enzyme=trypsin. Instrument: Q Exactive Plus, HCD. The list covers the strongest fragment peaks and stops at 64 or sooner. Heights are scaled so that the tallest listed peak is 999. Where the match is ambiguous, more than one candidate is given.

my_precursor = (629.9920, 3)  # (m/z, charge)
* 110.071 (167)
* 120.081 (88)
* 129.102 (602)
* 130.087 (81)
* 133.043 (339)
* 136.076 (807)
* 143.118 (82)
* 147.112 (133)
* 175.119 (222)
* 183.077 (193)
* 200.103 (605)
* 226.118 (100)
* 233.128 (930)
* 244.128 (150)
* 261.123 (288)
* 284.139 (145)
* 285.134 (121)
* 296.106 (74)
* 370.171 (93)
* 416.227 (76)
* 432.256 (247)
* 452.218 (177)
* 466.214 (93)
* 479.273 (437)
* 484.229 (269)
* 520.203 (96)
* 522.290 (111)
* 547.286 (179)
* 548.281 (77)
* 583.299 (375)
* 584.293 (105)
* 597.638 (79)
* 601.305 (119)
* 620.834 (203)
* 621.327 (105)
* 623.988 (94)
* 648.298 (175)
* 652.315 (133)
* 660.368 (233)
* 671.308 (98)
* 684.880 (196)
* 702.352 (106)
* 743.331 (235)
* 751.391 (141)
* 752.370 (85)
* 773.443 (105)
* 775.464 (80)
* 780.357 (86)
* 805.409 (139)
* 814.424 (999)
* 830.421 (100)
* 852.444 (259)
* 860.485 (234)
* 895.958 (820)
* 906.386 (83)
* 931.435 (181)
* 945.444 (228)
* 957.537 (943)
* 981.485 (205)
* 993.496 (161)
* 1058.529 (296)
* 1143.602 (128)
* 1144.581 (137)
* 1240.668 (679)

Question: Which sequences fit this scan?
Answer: PYGSDKPWPSLLDKER - confident, 99%

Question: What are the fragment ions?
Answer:
175.12	y1
432.26	y3
547.29	y4
660.37	y5
773.44	y6
860.49	y7
957.54	y8
479.27	y8 2+
1143.60	y9
1240.67	y10
620.83	y10 2+
684.88	y11 2+
814.42	y14 2+
895.96	y15 2+
597.64	y15 3+
261.12	b2
520.20	b5
648.30	b6
931.44	b8
466.21	b8 2+
805.41	y14-H2O 2+
233.13	a2
623.99	precursor-H2O 3+
244.13	internal-DK
284.14	internal-PW
136.08	imm. Y